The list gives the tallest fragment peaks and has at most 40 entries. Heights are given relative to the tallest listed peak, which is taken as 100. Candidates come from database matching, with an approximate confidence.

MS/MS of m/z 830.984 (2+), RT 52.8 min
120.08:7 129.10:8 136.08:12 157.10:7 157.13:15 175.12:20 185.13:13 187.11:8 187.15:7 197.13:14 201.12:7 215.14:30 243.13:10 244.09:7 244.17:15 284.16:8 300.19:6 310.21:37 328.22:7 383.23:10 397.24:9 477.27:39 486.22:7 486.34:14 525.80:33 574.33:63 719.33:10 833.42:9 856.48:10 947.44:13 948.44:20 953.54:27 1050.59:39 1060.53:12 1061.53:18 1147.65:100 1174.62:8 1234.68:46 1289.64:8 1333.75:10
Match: LTIVSPPPPSADLVVR
Estimated confidence: 99%
Competing matches: none close
PTMs: none | Calculated monoisotopic mass: 1659.9560 Da | Backbone bonds with an ion: 9 of 15 | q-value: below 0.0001 | Protein match: Methylitaconate delta2-delta3-isomerase (FRAAL5281, Q0RF37) | Protein positions: 328-343 | Species: Frankia alni | Order not fixed by the main ion series: L1-T2, P9-D12, L13-V15
Assignments:
- 175.12: y1+
- 486.34: y4+
- 856.48: y8+
- 953.54: y9+
- 477.27: y9++
- 1050.59: y10+
- 525.80: y10++
- 1147.65: y11+
- 574.33: y11++
- 1234.68: y12+
- 1333.75: y13+
- 215.14: b2+
- 328.22: b3+
- 197.13: b2-H2O+
- 310.21: b3-H2O+
- 187.15: a2+
- 187.11: internal VS
- 284.16: internal VSP
- 300.19: internal IVS
- 397.24: internal IVSP

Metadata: Species: Frankia alni ACN14a. Sample conditions: strain: ACN14a. The protein sample was treated with trypsin for digestion. Tandem mass spectra were obtained on Q Exactive.